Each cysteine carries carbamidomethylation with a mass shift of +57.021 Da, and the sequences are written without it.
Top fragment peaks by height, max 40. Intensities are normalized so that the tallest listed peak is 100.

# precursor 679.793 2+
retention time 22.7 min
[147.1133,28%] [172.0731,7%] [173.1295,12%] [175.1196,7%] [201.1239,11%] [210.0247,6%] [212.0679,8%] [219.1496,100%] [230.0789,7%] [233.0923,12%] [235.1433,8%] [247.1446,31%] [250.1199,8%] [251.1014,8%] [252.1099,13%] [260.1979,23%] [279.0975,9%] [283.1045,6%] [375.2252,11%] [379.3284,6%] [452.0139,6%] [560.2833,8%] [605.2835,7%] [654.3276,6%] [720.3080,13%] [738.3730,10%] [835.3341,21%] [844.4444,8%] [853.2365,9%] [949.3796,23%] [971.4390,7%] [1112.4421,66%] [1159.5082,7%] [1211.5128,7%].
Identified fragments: 219.1496: a2 | 1112.4421: y9 | 247.1446: b2 | 147.1133: y1 | 260.1979: y2 | 949.3796: y8 | 835.3341: y7 | 720.3080: y6 | 375.2252: y3 | 605.2835: y5 | 230.0789: ND internal | 1211.5128: y10
Best hit: FVYNDDDDDLK, probability 99%
Mods: none
Formula: C59H83N13O24
Calculated monoisotopic mass: 1357.5674 Da
Precursor neutral mass: 1357.571 Da
Residues whose order the peaks leave open: none

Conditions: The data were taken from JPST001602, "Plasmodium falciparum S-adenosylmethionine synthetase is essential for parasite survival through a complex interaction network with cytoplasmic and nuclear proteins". Recorded for this sample: organism: Plasmodium falciparum; strain: NF54; extract: streptavidin pull-down of biotinylated proteins; method: nanoLC-MS/MS Orbitrap Exploris 480 DDA positive mode. The proteins were cleaved with trypsin. Acquired with HCD fragmentation.